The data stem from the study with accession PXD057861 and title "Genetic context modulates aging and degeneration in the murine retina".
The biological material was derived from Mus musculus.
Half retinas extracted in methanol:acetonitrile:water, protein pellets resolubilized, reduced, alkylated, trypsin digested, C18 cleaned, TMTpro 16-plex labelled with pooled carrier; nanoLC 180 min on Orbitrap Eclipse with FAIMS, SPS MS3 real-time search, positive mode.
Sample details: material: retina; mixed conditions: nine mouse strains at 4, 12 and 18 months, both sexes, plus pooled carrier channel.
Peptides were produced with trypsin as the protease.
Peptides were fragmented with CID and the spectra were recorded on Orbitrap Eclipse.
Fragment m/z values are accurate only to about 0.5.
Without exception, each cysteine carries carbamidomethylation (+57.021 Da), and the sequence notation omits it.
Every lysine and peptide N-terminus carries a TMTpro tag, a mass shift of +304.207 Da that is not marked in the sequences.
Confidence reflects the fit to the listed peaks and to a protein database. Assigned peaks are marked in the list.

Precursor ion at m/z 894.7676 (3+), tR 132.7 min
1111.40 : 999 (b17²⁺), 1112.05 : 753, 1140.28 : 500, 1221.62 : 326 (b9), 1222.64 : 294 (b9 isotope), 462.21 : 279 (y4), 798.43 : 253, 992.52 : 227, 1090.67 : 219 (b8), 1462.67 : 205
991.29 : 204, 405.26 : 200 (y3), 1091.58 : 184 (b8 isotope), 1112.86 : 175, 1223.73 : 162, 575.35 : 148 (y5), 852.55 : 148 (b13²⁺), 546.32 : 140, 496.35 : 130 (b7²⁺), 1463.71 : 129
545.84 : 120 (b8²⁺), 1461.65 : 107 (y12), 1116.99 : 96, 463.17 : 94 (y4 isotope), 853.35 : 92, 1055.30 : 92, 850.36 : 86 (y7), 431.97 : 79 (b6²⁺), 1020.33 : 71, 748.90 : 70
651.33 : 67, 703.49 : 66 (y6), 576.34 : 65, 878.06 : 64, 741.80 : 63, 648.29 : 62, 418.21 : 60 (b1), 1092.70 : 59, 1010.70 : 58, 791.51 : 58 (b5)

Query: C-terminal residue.
E (glutamate).

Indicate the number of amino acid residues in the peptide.
A total of 21 residues.

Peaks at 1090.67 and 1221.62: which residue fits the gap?
The gap is 130.95, which matches methionine (M), residue mass 131.04.

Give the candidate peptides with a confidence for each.
ITGTNAEVMPAQWEFQIGPCE
How sure: high, 99%

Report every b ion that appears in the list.
b1, b5, b6, b7, b8, b9, b13 and b17.

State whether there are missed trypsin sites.
None.